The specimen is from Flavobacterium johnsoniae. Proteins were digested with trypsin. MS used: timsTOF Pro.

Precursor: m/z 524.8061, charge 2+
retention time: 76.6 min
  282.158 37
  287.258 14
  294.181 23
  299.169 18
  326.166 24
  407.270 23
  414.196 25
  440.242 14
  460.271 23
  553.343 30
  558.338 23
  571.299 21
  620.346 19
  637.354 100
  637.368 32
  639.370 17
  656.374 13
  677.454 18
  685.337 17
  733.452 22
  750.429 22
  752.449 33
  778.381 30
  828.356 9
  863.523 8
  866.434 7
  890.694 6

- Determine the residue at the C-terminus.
  K, that is, lysine.

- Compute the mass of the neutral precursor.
  Multiplying (m/z − 1.00728) by 2 gives a neutral mass of 1047.598 Da.

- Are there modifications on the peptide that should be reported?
  None.

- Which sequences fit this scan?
  ANIIETLFK, probability 99%

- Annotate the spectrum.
  637.35 y5 | 294.18 y2 | 407.27 y3 | 750.43 y6 | 299.17 b3 | 863.52 y7